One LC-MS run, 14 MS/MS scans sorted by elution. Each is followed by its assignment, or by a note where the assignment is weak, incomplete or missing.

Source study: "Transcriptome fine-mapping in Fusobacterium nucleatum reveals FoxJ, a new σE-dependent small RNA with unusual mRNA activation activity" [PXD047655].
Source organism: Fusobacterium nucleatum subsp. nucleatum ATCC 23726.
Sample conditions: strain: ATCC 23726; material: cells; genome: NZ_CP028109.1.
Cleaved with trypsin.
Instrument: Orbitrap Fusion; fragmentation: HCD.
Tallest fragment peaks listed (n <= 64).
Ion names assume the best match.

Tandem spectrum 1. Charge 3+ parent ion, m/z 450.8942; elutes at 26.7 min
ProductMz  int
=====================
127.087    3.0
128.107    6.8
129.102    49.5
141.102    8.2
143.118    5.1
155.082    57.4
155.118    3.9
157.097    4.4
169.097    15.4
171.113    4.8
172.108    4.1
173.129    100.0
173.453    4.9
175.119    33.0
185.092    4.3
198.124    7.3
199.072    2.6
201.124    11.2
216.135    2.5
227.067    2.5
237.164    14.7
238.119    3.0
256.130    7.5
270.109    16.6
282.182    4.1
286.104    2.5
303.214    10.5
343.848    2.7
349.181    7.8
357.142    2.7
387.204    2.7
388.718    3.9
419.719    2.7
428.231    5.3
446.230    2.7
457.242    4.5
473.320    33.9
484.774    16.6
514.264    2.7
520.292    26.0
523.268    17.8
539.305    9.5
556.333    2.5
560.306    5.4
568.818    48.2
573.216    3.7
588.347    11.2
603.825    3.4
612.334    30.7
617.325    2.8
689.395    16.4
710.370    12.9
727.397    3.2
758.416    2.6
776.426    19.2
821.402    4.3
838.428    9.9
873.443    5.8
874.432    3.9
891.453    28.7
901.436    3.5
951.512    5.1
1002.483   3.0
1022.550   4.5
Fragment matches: -
Suggested sequence: no confident match

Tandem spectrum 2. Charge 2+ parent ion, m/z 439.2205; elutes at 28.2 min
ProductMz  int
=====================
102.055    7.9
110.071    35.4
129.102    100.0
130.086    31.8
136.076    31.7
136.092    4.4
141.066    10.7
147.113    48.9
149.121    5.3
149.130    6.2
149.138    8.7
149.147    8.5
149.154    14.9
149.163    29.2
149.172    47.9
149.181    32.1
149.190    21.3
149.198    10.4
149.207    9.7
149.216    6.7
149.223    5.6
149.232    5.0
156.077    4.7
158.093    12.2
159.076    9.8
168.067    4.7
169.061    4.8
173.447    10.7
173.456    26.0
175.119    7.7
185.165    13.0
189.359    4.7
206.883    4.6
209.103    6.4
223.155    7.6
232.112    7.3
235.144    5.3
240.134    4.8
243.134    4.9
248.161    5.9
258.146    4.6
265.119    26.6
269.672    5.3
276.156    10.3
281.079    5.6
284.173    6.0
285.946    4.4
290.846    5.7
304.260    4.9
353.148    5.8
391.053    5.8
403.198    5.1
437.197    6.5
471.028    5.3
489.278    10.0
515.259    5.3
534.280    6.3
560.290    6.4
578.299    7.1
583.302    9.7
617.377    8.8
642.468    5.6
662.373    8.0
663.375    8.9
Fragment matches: -
Suggested sequence: unassigned

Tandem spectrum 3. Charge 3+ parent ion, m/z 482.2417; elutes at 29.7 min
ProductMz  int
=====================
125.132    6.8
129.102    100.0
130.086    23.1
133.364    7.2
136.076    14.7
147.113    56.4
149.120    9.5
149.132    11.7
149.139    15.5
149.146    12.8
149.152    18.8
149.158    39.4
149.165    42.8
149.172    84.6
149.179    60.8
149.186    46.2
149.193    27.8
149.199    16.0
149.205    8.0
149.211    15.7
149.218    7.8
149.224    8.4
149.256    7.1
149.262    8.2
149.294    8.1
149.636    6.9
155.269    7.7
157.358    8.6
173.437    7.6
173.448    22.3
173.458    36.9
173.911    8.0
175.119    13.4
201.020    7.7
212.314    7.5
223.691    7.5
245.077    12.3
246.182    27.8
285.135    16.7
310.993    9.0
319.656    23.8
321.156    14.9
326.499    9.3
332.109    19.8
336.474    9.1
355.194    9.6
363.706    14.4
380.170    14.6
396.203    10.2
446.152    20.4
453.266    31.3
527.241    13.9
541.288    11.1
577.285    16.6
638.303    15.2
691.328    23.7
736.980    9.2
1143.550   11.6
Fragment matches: -
Suggested sequence: no peptide assigned

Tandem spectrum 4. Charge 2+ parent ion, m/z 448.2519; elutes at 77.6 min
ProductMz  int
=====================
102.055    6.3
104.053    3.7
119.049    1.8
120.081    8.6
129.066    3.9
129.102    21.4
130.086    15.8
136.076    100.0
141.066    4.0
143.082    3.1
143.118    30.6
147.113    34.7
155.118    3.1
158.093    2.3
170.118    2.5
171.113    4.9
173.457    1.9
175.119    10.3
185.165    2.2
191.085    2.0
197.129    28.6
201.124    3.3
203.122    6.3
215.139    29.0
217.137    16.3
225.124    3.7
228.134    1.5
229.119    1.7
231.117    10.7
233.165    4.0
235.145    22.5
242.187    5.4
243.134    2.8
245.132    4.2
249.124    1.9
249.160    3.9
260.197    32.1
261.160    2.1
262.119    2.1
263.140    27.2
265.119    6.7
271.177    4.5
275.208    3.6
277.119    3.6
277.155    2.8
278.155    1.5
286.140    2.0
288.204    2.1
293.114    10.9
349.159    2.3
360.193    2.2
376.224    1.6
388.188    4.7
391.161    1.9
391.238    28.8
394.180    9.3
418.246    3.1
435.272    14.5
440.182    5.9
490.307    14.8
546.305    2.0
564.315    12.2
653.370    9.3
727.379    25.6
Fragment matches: 147.113: y1 +K, 260.197: y2 +L, 391.238: y3 +M, 490.307: y4 +V, 653.370: y5 +Y, 243.134: b2 +EL, 129.102: y1-H2O, 130.086: y1-NH3, 242.187: y2-H2O, 225.124: b2-H2O, 388.188: b3-H2O, 102.055: a1, 215.139: a2, 203.122: internal VM-CO, 217.137: internal ML-CO, 231.117: internal VM, 235.145: internal YV-CO, 245.132: internal ML, 249.160: internal LY-CO, 263.140: internal YV, 277.155: internal LY, 376.224: internal LYV, 394.180: internal YVM, 104.053: imm(M), 136.076: imm(Y)
Suggested sequence: ELYVMLK
Estimated confidence: fairly high

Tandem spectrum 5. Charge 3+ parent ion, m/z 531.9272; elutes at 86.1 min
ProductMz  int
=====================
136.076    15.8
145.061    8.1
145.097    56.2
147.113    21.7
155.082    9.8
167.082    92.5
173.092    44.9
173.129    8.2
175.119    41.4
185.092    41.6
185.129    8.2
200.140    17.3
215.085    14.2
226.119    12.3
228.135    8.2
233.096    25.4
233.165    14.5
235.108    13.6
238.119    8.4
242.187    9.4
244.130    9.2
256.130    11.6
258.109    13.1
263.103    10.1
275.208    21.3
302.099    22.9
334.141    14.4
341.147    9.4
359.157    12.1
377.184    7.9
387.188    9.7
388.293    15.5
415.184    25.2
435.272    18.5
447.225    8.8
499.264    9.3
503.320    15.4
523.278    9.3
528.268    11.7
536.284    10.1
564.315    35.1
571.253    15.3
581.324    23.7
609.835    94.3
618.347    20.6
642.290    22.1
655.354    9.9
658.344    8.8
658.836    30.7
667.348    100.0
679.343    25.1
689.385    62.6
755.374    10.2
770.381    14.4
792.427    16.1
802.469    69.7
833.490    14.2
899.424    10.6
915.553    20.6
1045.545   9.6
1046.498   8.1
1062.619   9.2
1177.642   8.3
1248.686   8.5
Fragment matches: -
Suggested sequence: not identified
A peptide near this m/z would explain some peaks: ATTAADFIIADDLKK (3+, m/z 531.62): 147.113: y1, 173.092: b2, 275.208: y2, 388.293: y3, 503.320: y4, 618.347: y5, 689.385: y6, 802.469: y7, 915.553: y8, 1062.619: y9, 1177.642: y10, 1248.686: y11

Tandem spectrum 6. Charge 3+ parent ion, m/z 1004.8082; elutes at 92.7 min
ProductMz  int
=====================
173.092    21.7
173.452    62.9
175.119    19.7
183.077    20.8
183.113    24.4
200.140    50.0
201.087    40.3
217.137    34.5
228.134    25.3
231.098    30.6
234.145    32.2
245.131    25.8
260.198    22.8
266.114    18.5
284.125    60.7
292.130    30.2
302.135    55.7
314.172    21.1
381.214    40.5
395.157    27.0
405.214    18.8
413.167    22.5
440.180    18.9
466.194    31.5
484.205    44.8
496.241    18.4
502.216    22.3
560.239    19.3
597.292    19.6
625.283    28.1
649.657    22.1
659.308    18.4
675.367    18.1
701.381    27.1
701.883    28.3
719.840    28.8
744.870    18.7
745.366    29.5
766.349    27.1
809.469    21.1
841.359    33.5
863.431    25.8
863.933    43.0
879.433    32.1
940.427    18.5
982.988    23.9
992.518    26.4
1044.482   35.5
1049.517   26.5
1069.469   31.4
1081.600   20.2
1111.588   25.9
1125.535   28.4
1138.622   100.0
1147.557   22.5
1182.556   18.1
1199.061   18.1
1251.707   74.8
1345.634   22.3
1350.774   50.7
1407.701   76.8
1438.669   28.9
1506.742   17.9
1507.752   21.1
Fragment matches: -
Suggested sequence: no peptide assigned

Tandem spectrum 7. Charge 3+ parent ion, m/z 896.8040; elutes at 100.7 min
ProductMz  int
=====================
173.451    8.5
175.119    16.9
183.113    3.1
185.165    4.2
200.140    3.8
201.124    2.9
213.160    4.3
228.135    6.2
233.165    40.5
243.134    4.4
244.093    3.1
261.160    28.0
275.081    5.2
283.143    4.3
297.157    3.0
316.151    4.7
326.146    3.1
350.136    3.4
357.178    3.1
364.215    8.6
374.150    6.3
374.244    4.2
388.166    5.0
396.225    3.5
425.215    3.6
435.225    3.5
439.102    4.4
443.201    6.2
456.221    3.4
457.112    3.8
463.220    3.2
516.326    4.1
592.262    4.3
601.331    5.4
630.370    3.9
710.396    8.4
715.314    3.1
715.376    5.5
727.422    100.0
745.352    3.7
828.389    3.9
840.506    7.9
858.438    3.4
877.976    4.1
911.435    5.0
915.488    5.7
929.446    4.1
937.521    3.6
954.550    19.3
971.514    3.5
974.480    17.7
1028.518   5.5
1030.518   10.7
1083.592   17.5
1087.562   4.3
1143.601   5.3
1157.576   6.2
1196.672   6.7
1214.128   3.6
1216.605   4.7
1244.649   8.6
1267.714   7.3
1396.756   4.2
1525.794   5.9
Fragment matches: -
Suggested sequence: unassigned
A peptide near this m/z would explain some peaks: FLLNC[+57.0215]VWTKEEALENIPNNVKR (3+, m/z 896.47): 175.119: y1, 261.160: b2, 374.244: b3, 516.326: y4, 630.370: y5, 727.422: y6, 840.506: y7, 954.550: y8, 1083.592: y9, 1196.672: y10, 1267.714: y11, 1396.756: y12, 1525.794: y13

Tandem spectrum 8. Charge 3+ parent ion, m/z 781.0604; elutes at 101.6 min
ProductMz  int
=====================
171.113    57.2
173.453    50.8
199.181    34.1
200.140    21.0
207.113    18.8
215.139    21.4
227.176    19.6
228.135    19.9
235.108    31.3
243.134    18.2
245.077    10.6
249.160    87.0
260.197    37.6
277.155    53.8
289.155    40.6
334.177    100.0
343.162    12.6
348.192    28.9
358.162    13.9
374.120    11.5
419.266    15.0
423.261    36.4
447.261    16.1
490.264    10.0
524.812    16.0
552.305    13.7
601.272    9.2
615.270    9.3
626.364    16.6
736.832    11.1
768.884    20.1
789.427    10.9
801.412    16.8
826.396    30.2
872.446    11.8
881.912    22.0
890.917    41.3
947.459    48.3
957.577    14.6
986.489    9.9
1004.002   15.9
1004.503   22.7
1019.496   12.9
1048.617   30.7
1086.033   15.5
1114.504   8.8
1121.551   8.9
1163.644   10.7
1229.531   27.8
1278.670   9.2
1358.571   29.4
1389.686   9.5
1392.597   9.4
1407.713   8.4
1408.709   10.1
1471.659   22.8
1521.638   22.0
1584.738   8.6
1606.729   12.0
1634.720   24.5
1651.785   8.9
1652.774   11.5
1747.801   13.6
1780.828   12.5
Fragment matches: -
Suggested sequence: not identified
A peptide near this m/z would explain some peaks: VAYLIEDEEDDIRNIEYIK (3+, m/z 780.73): 171.113: b2, 260.197: y2, 334.177: b3, 423.261: y3, 447.261: b4, 552.305: y4, 1048.617: y8, 1163.644: y9, 1278.670: y10, 1407.713: y11, 1651.785: y13, 1780.828: y14

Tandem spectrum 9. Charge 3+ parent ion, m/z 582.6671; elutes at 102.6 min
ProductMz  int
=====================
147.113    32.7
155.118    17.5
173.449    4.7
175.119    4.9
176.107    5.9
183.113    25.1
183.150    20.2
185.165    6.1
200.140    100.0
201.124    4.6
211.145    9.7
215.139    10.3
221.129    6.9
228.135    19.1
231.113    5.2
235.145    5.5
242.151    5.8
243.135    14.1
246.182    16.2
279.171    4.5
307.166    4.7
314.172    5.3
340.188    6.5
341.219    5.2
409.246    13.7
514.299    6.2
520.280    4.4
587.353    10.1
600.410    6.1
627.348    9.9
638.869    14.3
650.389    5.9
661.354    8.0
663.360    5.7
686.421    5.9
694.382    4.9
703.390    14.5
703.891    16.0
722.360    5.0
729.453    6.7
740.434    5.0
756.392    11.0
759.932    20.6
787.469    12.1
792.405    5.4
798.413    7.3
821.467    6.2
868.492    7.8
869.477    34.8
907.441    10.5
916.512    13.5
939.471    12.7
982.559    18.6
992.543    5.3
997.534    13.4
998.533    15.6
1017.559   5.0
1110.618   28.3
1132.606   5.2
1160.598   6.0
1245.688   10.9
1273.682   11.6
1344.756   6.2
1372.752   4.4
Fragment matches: 147.113: y1 +K, 246.182: y2 +V, 409.246: y3 +Y, 650.389: y5 +IQ, 638.869: y10 2+, 703.390: y11 2+ +E, 759.932: y12 2+ +L, 228.135: b2 +NL, 341.219: b3 +L, 520.280: y4-NH3, 694.382: y11-H2O 2+, 200.140: a2, 703.891: y11 2+ isotope
Suggested sequence: NLLEIRDLEIQYVK
Estimated confidence: fairly high

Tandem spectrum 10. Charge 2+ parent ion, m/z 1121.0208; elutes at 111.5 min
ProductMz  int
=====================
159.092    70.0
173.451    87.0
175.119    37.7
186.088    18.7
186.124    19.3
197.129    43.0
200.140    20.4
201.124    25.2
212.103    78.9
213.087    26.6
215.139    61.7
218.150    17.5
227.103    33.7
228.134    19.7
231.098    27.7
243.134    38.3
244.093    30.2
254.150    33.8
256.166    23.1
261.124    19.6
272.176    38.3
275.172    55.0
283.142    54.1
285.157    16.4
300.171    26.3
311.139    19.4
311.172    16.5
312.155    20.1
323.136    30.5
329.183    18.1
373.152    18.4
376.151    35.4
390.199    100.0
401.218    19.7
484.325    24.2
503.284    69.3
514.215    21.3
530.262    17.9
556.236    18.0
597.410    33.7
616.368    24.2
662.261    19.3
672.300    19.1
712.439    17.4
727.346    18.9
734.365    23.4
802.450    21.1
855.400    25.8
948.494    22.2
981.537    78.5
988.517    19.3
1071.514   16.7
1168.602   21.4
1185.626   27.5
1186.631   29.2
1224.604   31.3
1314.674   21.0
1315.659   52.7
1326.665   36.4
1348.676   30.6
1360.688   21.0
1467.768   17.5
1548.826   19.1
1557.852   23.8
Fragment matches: -
Suggested sequence: no peptide assigned

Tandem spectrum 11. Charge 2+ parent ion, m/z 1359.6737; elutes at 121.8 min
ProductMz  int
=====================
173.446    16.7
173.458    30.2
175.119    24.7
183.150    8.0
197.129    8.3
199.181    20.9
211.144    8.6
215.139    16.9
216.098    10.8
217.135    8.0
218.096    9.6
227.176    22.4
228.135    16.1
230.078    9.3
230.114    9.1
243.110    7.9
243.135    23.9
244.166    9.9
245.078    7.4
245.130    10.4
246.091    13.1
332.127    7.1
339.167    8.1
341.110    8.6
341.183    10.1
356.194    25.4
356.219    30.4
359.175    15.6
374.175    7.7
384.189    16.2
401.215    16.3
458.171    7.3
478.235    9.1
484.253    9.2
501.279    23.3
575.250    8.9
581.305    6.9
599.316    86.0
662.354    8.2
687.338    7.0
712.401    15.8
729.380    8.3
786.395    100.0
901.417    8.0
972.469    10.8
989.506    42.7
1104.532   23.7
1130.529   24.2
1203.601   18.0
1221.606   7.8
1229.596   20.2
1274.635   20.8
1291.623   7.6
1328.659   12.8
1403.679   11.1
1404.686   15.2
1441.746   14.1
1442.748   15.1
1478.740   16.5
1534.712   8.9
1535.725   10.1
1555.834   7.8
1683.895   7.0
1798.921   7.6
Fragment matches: 175.119: y1 +R, 1291.623: y10, 1404.686: y11 +I, 227.176: b2 +LI, 199.181: a2
Suggested sequence: LIGHSDFSITENIYTHKDTEELR
Estimated confidence: low

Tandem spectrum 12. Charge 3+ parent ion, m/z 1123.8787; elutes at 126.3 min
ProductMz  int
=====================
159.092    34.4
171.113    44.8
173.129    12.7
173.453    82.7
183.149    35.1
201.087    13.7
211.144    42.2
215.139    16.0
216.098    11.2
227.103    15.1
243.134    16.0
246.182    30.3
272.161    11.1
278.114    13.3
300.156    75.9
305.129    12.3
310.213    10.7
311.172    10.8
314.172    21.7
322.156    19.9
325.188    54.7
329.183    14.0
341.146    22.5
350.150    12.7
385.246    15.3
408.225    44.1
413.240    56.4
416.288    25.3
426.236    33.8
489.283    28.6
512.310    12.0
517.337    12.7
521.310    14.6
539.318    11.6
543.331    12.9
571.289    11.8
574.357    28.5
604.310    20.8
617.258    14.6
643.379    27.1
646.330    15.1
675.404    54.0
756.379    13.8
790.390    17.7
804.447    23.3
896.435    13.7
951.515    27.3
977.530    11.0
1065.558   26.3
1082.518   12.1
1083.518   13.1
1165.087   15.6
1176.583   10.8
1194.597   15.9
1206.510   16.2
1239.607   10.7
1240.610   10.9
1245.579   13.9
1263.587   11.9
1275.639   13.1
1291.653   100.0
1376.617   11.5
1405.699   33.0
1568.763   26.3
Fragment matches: -
Suggested sequence: unassigned
A peptide near this m/z would explain some peaks: WYEELINKYPIVSIEDGLGEDDWDGWVK (3+, m/z 1123.54): 246.182: y2, 350.150: b2, 489.283: y4, 604.310: y5, 790.390: y6, 1206.510: y10, 1239.607: b9, 1376.617: y12

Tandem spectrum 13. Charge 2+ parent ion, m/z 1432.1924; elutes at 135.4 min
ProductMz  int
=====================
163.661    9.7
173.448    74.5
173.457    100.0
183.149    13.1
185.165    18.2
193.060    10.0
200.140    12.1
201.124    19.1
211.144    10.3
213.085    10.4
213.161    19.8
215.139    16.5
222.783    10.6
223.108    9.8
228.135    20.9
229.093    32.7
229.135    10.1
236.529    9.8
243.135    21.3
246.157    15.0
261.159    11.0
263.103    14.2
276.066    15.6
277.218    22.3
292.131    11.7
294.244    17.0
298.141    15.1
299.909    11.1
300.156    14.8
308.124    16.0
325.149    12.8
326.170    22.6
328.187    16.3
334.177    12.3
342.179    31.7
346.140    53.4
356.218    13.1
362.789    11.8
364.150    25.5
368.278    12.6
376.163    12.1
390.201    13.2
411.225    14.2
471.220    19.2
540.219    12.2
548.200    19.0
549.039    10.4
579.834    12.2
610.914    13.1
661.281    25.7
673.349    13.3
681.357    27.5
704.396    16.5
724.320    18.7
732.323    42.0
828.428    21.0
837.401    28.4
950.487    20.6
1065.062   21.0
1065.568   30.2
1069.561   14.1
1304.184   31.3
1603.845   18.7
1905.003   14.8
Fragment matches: 724.320: y6, 837.401: y7 +I, 950.487: y8 +I, 229.093: b2 +NN, 342.179: b3 +I, 471.220: b4 +E, 325.149: b3-NH3
Suggested sequence: NNIELYGEFVNLSEAGYIITDETMK
Estimated confidence: low
Lower-ranked matches: NNIELYGEFVNLSEAGYILTDETMK [low]
The I/L forms fit the peaks equally well.

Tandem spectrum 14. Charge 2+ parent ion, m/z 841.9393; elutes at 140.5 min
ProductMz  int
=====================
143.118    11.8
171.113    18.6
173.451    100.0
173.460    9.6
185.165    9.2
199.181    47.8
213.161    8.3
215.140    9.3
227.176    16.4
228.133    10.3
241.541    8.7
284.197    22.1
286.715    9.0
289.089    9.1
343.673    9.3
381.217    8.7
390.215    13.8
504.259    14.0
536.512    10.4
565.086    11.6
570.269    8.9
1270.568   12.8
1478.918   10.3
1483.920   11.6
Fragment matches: -
Suggested sequence: no reliable match